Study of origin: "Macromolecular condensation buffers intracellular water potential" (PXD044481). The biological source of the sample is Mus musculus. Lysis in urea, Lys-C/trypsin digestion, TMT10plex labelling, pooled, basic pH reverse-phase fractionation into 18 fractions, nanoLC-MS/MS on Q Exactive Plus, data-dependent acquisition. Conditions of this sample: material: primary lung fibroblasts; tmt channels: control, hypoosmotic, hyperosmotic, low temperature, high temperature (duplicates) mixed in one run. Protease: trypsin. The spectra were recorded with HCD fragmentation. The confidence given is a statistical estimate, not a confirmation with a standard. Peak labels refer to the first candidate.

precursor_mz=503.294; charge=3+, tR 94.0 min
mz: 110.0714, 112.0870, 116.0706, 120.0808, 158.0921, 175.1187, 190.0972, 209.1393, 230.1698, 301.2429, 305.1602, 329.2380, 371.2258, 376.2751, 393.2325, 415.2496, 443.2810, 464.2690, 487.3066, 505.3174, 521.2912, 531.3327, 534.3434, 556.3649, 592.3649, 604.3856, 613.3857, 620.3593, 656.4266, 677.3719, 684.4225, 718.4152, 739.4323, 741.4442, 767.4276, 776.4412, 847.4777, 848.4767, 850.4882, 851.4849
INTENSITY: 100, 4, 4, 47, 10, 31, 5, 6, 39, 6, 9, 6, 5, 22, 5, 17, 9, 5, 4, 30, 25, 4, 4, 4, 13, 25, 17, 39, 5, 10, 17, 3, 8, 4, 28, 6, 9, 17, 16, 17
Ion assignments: y1 +K[+229.1629] (376.2751) | y2 +E (505.3174) | y3 +V (604.3856) | y4 +H (741.4442) | y4++ (371.2258) | b1 +[+229.1629]-Y (393.2325) | b2 +A (464.2690) | b3 +G (521.2912) | b4 +V (620.3593) | b5 +F (767.4276) | y2-H2O (487.3066) | a4 (592.3649) | a5 (739.4323) | Imm-H (110.0714) | Imm-F (120.0808) | whole tag (230.1698)
Possible identities: {"[+229.1629]-YAGVFHVEK[+229.1629]": "99%"}
Mods: a TMT 6/10/11-plex tag on the N-terminus and a TMT 6/10/11-plex tag on K9
Molecular formula: C66[13C]8H112N14[15N]2O17
Share of listed intensity explained: 63%
Species: Mus musculus
Further peaks fit a co-eluting peptide: [+229.1629]-VNLGAFR (2+, m/z 503.31): y1 (175.1187) | b2 (443.2810) | b3 (556.3649) | b4 (613.3857) | y6 (677.3719) | b5 (684.4225)